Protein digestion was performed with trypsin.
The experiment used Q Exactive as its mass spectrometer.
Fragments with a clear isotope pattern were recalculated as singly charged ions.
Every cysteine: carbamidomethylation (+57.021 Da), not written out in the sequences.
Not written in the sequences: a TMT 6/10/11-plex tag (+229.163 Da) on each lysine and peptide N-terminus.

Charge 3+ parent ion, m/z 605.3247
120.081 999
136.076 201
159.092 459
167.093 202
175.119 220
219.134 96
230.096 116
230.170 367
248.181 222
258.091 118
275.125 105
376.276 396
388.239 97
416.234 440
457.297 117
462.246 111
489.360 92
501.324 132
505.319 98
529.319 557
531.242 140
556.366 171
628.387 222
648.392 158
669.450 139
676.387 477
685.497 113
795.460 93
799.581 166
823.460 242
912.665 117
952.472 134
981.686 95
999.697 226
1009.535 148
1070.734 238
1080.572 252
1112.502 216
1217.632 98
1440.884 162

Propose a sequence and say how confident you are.
GELFFWAHHQLTV
Match confidence: firm

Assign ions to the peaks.
- immonium F, 120.08
- b3, 529.32
- b4, 676.39
- immonium W, 159.09
- b2, 416.23
- tag ion, 230.17
- b7, 1080.57
- b5, 823.46
- a4, 648.39
- b6, 1009.54
- a3, 501.32
- HH internal, 275.13
- b8, 1217.63
- a2, 388.24
- y2, 219.13
- a5, 795.46

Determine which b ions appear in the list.
b2, b3, b4, b5, b6, b7 and b8.

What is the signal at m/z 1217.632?
m/z 1217.632 is labelled b8, which refers to the first 8 residues (GELFFWAH), charge 1+.